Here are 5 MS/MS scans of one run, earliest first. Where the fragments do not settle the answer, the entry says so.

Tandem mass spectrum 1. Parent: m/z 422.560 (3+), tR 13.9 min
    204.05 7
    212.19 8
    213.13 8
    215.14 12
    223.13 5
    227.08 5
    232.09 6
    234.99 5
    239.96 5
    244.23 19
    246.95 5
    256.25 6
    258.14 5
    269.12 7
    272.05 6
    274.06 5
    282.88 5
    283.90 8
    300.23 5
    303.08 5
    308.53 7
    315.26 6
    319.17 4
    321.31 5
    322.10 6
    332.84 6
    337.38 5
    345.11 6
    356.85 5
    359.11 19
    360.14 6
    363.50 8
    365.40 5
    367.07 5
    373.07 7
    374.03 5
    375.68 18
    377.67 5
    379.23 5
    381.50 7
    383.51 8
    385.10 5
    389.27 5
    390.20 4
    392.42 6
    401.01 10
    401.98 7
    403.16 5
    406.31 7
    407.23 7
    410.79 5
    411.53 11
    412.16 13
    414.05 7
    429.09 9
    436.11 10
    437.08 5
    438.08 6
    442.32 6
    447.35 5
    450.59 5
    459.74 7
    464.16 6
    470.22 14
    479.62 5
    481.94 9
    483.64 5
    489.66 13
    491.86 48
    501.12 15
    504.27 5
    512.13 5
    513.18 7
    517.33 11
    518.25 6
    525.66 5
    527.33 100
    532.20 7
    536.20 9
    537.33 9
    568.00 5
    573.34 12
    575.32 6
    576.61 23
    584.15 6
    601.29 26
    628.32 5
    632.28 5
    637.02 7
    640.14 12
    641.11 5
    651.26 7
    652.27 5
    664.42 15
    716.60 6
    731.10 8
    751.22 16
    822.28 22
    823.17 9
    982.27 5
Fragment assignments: 359.11 y3+ +PSR, 501.12 y4+ +K[Methyl], 751.22 y6+ +SY, 822.28 y7+ +A, 412.16 y7++, 982.27 y8+ +C[Carbamidomethyl], 491.86 y8++, 527.33 y9++ +A, 576.61 y10++ +V, 213.13 b2+ +IV, 383.51 b7++, 360.14 y3+ 13C, 823.17 y7+ 13C
Proposed peptide: IVAC[Carbamidomethyl]ASYK[Methyl]PSR
Confidence: 85%
Molecular formula: C55H92N16O16S; Explained intensity: 32%; Cleavages seen: 7 of 10; Protein match: Complement C5 (C5, P01031); Residues: 1402-1412; Measured neutral mass: 1264.658 Da

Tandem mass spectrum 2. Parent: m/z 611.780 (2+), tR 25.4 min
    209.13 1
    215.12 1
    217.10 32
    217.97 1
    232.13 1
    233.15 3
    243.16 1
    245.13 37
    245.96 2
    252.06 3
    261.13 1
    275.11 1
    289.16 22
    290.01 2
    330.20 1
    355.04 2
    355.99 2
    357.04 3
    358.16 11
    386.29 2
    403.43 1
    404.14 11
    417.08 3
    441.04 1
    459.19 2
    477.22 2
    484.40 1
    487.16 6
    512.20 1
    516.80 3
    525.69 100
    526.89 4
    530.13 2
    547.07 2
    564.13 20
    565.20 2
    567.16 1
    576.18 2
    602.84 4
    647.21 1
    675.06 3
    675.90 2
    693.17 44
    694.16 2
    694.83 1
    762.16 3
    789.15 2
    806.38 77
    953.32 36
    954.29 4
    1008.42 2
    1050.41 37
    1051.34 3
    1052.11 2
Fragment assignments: 289.16 y3+ +GGR, 404.14 y4+ +N[Deamidated], 564.13 y5+ +C[Carbamidomethyl], 693.17 y6+ +E, 806.38 y7+ +I, 953.32 y8+ +F, 477.22 y8++, 1050.41 y9+ +P, 525.69 y9++, 576.18 y10++ +T, 417.08 b4+, 516.80 y9-H2O++, 252.06 b3-H2O+, 602.84 p-H2O++, 565.20 y5+ 13C, 694.16 y6+ 13C, 954.29 y8+ 13C, 1051.34 y9+ 13C
Proposed peptide: ATPFIEC[Carbamidomethyl]N[Deamidated]GGR
Confidence: 90%
Molecular formula: C51H79N15O18S; Explained intensity: 72%; Cleavages seen: 8 of 10; Protein match: Collagen alpha-2(IV) chain (COL4A2, P08572); Residues: 1652-1662; Measured neutral mass: 1221.545 Da

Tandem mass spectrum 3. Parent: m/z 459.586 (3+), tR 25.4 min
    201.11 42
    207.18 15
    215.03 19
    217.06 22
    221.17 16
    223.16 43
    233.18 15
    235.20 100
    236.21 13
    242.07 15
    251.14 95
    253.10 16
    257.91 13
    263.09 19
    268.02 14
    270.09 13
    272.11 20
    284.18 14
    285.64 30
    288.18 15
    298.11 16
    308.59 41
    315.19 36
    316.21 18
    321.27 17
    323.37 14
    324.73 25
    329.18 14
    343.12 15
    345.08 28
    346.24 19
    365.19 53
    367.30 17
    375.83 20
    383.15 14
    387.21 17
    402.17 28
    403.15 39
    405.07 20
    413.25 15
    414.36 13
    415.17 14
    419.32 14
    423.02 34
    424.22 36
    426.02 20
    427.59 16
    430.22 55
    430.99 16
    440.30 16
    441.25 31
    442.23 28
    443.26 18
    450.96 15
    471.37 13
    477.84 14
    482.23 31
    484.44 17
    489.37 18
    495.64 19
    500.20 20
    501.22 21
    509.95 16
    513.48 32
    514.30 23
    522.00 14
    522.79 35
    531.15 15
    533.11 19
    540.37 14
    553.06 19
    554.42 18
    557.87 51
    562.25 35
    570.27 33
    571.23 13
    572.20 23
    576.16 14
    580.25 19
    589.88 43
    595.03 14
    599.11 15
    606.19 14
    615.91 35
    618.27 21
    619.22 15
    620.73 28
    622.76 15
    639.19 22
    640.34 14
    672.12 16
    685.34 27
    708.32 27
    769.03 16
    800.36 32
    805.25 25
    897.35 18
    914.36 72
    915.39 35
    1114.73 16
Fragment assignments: 315.19 y3+ +PAK, 570.27 y5+ +LK[Methyl], 285.64 y5++, 685.34 y6+ +D, 800.36 y7+ +D, 914.36 y8+ +N, 557.87 y10++ +SL, 639.19 y11++ +Y, 263.09 b2+ +VY, 580.25 b10++, 615.91 b11++ +A, 235.20 a2+, 343.12 y6++ or y9+++, 571.23 y5+ 13C, 915.39 y8+ 13C
Proposed peptide: VYSLNDDLK[Methyl]PAK
Confidence: 80%
Other candidates: VYSLNDD[Methyl]LKPAK (prob. 5%)
The doubt is over which residue is modified.
Protein match: Complement C5 (C5, P01031); Residues: 145-156; Measured neutral mass: 1375.736 Da

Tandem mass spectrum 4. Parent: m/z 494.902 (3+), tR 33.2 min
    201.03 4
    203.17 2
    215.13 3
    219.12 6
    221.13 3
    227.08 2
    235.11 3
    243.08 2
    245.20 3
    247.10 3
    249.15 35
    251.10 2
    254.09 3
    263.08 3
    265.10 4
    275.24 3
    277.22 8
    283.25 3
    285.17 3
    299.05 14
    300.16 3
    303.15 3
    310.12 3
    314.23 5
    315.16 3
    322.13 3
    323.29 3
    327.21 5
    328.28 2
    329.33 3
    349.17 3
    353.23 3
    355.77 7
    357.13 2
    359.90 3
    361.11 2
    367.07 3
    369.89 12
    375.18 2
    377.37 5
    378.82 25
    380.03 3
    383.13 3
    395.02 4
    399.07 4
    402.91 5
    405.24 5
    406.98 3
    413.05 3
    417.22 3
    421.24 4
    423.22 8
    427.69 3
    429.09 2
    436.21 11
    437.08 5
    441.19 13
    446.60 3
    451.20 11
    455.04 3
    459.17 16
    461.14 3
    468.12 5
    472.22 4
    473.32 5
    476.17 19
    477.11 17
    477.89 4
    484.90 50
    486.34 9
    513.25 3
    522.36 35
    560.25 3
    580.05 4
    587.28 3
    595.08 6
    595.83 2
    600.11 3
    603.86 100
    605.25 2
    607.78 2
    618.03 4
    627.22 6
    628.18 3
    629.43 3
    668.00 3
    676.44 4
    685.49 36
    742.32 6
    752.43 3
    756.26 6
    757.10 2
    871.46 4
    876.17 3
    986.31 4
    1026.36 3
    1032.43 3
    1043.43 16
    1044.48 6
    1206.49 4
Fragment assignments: 322.13 y2+ +FR, 484.90 y3+ +Y, 627.22 y4+ +K[Methyl], 756.26 y5+ +E, 378.82 y5++, 871.46 y6+ +D, 436.21 y6++, 986.31 y7+ +D, 1043.43 y8+ +G, 522.36 y8++, 1206.49 y9+ +Y, 603.86 y9++, 685.49 y10++ +Y, 277.22 b2+ +LY, 451.20 y10-H2O+++, 249.15 a2+, 369.89 y5-H2O++ or y5-NH3++, 757.10 y5+ 13C, 1044.48 y8+ 13C
Proposed peptide: LYYGDDEK[Methyl]YFR
Confidence: 90%
Molecular formula: C70H95N15O21; Explained intensity: 52%; Cleavages seen: 9 of 10; Protein match: Complement component C8 alpha chain (C8A, P07357); Residues: 197-207; Measured neutral mass: 1481.684 Da

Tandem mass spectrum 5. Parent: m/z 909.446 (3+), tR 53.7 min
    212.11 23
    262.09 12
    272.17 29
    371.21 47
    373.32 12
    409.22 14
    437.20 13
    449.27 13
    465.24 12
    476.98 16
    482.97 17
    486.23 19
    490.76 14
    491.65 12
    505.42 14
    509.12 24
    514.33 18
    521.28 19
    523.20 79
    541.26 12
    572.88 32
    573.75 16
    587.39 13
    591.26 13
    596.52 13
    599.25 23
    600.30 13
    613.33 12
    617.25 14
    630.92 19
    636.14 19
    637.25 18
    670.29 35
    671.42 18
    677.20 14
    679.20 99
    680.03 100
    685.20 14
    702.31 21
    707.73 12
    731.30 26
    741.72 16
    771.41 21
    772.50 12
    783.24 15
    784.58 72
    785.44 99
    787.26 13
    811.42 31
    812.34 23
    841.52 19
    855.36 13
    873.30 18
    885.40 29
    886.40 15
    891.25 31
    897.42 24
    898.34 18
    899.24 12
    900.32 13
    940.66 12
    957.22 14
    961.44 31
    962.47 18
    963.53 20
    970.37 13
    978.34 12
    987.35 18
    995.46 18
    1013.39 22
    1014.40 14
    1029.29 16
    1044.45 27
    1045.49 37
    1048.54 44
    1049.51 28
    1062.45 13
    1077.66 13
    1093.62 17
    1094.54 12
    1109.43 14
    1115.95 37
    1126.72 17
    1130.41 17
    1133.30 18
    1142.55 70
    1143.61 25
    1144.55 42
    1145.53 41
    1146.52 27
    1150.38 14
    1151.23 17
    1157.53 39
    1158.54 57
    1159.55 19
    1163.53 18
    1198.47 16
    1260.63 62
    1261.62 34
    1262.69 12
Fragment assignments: 272.17 y2+ +PR, 371.21 y3+ +V, 486.23 y4+ +D, 599.25 y5+ +L, 670.29 y6+ +A, 771.41 y7+ +T, 885.40 y8+ +N, 1048.54 y9+ +Y, 1163.53 y10+ +D, 1260.63 y11+ +P, 630.92 y11++, 679.20 y12++ +P, 841.52 y16++, 523.20 b5+, 262.09 b5++, 1045.49 b9+, 1158.54 b10+ +L, 978.34 b18++, 671.42 y6+ 13C, 772.50 y7+ 13C, 886.40 y8+ 13C, 1049.51 y9+ 13C, 1159.55 b10+ 13C, 1261.62 y11+ 13C
Proposed peptide: GTNHLLFN[Deamidated]M[Oxidation]LPGGPPDYNTALDVPR
Confidence: 85%
Molecular formula: C121H184N32O38S; Explained intensity: 32%; Cleavages seen: 14 of 24; Protein match: Exostosin-2 (EXT2, Q93063); Residues: 183-207; Measured neutral mass: 2725.316 Da

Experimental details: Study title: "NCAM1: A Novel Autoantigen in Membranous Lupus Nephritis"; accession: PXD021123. The specimen is from Homo sapiens. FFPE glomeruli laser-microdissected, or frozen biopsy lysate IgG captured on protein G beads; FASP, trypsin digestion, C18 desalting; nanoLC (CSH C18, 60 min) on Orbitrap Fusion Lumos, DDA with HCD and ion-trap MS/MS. Protease for the digest: trypsin. The data come from Orbitrap Fusion Lumos. Fragment m/z values are accurate only to about 0.5.